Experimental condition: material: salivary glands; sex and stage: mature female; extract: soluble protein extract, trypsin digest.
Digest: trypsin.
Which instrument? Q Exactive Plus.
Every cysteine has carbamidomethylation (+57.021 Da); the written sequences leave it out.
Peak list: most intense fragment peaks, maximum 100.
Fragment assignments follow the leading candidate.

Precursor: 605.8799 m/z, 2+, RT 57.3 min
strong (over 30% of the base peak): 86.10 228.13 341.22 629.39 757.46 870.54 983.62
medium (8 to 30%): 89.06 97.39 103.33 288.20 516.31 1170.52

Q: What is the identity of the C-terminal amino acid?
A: Arginine, R.

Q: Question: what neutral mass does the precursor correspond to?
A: The expression (m/z − 1.00728) × 2 evaluates to 1209.745 Da.

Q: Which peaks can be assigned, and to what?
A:
  288.20 y2
  516.31 y4
  629.39 y5
  757.46 y6
  870.54 y7
  983.62 y8
  228.13 b2
  341.22 b3
  86.10 imm. L/I

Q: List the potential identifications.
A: LNLLQIVELR
Estimated probability: 99%
Competing matches: none

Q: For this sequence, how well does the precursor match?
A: The calculated m/z is 605.8795, so the error is +0.6 ppm.

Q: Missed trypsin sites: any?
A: No missed cleavages.

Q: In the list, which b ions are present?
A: b2 and b3.

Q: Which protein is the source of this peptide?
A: K Homology domain-containing protein (NEZAVI_LOCUS498, A0A9P0E619), residues 128 to 137.